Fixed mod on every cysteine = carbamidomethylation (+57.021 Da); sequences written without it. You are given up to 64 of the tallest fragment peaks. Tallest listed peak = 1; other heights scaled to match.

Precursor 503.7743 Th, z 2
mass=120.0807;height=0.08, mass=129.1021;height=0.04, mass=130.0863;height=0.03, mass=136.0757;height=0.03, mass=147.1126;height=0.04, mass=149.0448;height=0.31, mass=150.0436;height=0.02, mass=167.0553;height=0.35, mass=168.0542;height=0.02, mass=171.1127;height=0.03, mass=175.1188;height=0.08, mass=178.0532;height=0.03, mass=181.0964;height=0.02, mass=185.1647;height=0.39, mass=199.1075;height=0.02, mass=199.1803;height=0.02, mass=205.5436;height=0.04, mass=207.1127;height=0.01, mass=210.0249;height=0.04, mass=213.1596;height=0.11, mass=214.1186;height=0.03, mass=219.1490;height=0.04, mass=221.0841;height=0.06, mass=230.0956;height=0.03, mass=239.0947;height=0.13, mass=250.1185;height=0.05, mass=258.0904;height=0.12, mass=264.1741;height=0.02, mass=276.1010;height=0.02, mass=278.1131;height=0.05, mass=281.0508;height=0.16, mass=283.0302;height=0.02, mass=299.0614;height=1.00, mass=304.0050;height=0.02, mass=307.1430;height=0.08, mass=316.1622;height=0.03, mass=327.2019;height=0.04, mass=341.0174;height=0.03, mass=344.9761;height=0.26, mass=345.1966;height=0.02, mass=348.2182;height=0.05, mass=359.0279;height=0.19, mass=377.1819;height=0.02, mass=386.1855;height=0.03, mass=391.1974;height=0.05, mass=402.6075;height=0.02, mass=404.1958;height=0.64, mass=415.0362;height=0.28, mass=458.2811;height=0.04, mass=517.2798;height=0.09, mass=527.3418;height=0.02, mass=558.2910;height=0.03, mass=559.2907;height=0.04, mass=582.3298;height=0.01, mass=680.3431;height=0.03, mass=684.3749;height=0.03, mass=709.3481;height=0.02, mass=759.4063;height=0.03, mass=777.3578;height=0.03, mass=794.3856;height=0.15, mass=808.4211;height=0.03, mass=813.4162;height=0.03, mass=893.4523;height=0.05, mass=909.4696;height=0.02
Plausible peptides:
#1 IVNYLPCK (0.99)
Mods: only the fixed ones; Molecular formula: C46H75N11O12S; Calculated monoisotopic mass: 1005.5317 Da; Matched intensity: 32%; Bond coverage: 7 of 7; Protein: Actin-like protein 8 (ACTL8, Q9H568); Position in protein: 32-39; Taxon: Homo sapiens; Neutral mass: 1005.534 Da; Specificity: one end was not made by the enzyme; Residues the ladder does not order: none
Peak identities: 129.1021 is y1-H2O, 130.0863 is y1-NH3, 136.0757 is immonium Y, 147.1126 is y1, 185.1647 is a2, 213.1596 is b2, 307.1430 is y2, 327.2019 is b3, 377.1819 is internal VNY, 386.1855 is y3-H2O, 391.1974 is internal NYL, 404.1958 is y3, 517.2798 is y4, 680.3431 is y5, 777.3578 is y6-NH3, 794.3856 is y6, 893.4523 is y7

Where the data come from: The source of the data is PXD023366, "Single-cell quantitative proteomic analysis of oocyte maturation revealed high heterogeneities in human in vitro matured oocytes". The sample under study is from Homo sapiens. Digestion enzyme: trypsin. Setup: Q Exactive HF, HCD.